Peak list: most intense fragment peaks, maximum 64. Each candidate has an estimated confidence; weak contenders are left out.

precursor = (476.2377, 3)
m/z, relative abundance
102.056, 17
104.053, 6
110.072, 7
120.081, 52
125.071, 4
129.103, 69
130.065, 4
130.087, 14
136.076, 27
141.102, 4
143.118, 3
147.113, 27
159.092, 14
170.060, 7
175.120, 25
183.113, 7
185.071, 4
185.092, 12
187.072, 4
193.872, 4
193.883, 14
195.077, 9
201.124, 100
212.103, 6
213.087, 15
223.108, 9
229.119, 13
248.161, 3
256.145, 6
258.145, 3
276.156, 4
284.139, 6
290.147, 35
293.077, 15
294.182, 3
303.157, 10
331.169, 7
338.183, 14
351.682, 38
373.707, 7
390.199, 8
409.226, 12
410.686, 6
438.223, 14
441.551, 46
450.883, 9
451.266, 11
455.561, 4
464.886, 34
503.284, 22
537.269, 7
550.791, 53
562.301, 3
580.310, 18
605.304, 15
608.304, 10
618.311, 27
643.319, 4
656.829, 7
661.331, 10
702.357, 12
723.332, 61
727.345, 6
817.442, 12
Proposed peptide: NPDPWAKN[Deamidated]LNEK, probability 99%
Modified residues: deamidation on N8
Formula: C63H95N17O21
Theoretical neutral mass: 1425.6888 Da
Mass error: +1.7 ppm
Explained intensity: 32%
From protein: Serotransferrin (TF, P02787)
Position in protein: 565-576
Species: Homo sapiens
Measured neutral mass: 1425.691 Da
Order not fixed by the main ion series: P4-W5
Identified fragments:
129.10	y1-H2O
550.79	y9^2
147.11	y1
618.31	y5
503.28	y4
102.06	imm. E
159.09	imm. W
438.22	y11^3
130.09	y1-NH3
409.23	y7^2
817.44	y7
608.30	y10^2
195.08	b2-NH3
390.20	y3
656.83	y11^2
373.71	y6^2
212.10	b2
276.16	y2
258.15	y2-H2O

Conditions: Sample origin: Homo sapiens. Recorded for this sample: material: blood plasma; clinical group: obesity; extract: undepleted plasma digest. The digest was prepared with trypsin. These are HCD spectra.